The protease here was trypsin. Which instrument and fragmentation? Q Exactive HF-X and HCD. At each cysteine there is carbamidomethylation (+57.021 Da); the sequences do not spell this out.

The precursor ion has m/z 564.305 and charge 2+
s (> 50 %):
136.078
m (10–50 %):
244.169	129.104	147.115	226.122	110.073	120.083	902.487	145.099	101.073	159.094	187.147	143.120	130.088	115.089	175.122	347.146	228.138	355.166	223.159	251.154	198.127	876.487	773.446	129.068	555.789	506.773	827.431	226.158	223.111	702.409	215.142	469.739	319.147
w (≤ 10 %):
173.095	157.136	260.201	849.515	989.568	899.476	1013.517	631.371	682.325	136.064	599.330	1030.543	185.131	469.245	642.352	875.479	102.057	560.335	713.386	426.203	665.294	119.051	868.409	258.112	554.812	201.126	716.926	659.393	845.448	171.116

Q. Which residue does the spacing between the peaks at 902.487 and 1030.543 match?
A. Taking the difference yields 128.056, in agreement with glutamine (Q), residue mass 128.059.

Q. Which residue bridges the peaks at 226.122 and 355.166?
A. The separation is 129.044, consistent with glutamate (E) at residue mass 129.043.

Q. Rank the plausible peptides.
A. PQEAAANWIK (99%)

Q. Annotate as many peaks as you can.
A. Q immonium 101.073 | E immonium 102.057 | y1-H2O+ 129.104 | y1-NH3+ 130.088 | y1+ 147.115 | W immonium 159.094 | a2+ 198.127 | b2+ 226.122 | y2+ 260.201 | b3+ 355.166 | b4+ 426.203 | y9-H2O++ 506.773 | precursor-NH3++ 555.789 | y5+ 631.371 | b7-NH3+ 665.294 | b7+ 682.325 | y6+ 702.409 | y7+ 773.446 | b8+ 868.409 | y8+ 902.487 | y9-NH3+ 1013.517 | y9+ 1030.543

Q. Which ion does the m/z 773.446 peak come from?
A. The peak at m/z 773.446 belongs to y7+, i.e. the last 7 residues (AAANWIK), charge 1+.

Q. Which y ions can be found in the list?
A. y1, y2, y5, y6, y7, y8 and y9.

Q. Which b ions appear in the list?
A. b2, b3, b4, b7 and b8.

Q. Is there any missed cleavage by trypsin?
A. Count: 0.